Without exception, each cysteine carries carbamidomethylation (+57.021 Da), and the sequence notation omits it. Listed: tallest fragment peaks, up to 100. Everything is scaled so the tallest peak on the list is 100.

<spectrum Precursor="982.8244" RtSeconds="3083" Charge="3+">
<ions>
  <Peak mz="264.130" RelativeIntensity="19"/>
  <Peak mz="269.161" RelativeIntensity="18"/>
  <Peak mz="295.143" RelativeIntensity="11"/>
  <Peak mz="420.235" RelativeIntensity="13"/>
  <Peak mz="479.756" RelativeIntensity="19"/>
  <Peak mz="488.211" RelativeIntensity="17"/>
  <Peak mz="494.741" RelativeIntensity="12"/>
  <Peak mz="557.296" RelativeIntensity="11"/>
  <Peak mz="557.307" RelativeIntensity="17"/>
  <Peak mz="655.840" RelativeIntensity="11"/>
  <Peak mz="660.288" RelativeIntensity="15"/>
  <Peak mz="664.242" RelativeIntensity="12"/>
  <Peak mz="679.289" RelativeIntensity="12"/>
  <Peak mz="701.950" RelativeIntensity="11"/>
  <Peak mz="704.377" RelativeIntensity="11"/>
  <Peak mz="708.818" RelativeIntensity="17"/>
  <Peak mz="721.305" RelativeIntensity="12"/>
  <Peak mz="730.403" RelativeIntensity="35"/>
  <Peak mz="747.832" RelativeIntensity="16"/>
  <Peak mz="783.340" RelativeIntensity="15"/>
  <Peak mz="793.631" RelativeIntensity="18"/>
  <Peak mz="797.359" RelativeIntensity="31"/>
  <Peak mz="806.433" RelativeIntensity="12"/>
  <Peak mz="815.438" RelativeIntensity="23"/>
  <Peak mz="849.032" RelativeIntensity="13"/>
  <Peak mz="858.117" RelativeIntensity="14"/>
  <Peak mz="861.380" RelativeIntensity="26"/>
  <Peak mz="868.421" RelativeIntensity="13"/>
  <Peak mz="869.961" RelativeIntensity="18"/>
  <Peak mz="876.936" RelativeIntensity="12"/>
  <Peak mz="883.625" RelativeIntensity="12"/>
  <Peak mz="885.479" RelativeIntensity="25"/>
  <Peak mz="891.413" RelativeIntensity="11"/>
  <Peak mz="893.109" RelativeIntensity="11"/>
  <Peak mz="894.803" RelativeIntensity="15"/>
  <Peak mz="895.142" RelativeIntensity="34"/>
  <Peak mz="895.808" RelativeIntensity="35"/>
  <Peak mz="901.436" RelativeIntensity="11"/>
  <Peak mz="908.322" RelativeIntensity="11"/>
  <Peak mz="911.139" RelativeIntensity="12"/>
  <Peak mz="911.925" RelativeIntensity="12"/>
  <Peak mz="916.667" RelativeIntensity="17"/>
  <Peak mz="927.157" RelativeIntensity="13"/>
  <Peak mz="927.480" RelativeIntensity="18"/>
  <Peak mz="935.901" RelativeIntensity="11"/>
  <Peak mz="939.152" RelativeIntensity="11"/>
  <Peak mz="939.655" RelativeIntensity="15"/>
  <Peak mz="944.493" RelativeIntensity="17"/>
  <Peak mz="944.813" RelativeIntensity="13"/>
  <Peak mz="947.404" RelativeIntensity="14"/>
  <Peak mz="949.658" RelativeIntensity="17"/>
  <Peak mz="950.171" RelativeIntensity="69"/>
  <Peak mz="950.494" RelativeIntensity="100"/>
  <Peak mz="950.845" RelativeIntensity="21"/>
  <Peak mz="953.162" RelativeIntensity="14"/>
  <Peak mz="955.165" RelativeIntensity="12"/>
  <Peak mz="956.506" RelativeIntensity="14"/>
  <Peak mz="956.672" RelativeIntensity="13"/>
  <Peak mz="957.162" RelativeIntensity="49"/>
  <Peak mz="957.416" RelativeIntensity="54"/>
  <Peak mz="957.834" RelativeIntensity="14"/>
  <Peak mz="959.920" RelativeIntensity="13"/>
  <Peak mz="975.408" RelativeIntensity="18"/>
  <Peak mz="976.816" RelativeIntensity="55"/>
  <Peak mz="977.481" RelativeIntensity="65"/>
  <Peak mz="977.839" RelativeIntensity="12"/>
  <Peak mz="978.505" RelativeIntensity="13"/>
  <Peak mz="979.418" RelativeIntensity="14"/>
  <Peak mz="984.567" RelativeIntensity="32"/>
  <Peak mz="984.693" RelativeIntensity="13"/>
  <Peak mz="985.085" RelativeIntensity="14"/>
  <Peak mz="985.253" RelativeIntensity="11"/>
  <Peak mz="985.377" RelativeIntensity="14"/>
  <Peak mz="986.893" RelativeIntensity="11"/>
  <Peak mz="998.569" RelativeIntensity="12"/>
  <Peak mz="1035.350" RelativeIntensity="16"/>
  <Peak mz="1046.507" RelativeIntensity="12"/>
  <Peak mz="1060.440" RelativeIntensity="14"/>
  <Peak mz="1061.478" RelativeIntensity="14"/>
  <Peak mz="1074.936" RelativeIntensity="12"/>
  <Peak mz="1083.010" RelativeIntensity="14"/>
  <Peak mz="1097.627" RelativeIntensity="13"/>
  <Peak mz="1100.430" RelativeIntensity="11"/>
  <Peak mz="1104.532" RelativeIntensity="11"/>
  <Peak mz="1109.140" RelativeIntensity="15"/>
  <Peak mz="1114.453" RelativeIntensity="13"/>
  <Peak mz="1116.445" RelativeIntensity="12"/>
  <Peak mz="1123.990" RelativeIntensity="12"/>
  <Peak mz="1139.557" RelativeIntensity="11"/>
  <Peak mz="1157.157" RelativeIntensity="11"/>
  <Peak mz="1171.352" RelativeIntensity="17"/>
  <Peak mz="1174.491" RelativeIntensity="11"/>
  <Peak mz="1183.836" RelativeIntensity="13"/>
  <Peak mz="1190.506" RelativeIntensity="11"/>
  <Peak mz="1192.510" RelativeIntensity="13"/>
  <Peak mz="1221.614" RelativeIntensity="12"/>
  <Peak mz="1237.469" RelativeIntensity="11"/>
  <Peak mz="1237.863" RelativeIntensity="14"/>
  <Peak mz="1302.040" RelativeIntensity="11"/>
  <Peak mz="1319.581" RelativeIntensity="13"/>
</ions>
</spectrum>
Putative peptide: S[Phospho]PNREWEVLQPAPHQVITNLPEGVR
P(correct): 0.90
Mods: phosphorylation on S1
Calculated mass: 2945.4549 Da
Precursor mass error: -1.2 ppm
Explained intensity: 26%
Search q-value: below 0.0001
Source protein: Nuclear receptor corepressor 1 (NCOR1, O75376)
Protein positions: 999-1023
Measured neutral mass: 2945.451 Da
Order taken from the database: N3-E5, W6-E7, V8-Q10, P13-H14, T18-L20, P21-R25
Peak assignments: 557.307 [y5]; 660.288 [b10++]; 664.242 [b5]; 708.818 [b11++]; 730.403 [y13++]; 861.380 [b14++]; 869.961 [y16-NH3++]; 885.479 [y8]; 894.803 [y23+++]; 895.142 [y23+++ M+1]; 927.157 [y24+++]; 950.171 [prec-H3PO4+++]; 976.816 [prec-H2O+++]; 984.567 [y18++]; 998.569 [y9]; 1060.440 [b8-H2O]; 1097.627 [y10]; 1174.491 [b9-NH3]; 1221.614 [b10-H3PO4]; 1319.581 [b10]

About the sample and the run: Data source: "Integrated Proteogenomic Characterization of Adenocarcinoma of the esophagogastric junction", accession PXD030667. The sample was prepared from Homo sapiens. Digestion: trypsin. Instrument for these spectra: autoflex.